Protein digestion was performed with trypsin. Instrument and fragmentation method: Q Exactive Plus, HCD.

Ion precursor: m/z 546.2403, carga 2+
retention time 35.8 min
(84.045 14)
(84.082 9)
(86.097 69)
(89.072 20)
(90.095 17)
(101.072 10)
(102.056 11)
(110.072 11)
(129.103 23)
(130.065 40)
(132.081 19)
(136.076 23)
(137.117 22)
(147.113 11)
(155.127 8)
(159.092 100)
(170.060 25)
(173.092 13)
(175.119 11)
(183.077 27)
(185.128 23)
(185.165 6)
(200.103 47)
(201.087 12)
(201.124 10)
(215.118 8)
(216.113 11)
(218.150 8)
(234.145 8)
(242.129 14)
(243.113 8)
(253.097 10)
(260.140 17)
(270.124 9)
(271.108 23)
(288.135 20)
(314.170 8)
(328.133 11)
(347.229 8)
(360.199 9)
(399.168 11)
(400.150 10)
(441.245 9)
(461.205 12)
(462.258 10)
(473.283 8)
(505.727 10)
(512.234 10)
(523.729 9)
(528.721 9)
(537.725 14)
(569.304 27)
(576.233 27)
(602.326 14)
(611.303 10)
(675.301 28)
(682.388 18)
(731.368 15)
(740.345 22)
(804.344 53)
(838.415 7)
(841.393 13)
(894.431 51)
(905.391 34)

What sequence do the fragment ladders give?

At charge 2+, a precursor m/z of 546.2403 gives a neutral mass of 1090.466 Da.

The y ions, taken from the C-terminus, build up from water plus a proton (19.018):
y1 185.128: +166.110 = R(+10.01)
y2 314.170: +129.042 = E
y3 461.205: +147.035 = M(+15.99)
y4 576.233: +115.028 = D
y5 675.301: +99.068 = V
y6 804.344: +129.043 = E
y7 905.391: +101.047 = T
Gap from the last y ion to MH+: 186.08 = W

WTEVDM(+15.99)ER(+10.01) matches; calculated mass 1090.463 Da.

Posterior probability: 99%
Peak annotations: 84.05 imm(E-H2O); 102.06 imm(E); 159.09 imm(W); 185.13 y1; 260.14 a2; 270.12 b2-H2O; 288.14 b2; 314.17 y2; 399.17 b3-H2O; 461.21 y3; 512.23 y4-CH4SO; 537.73 p-NH3 2+; 576.23 y4; 611.30 y5-CH4SO; 675.30 y5; 740.35 y6-CH4SO; 804.34 y6; 841.39 y7-CH4SO; 905.39 y7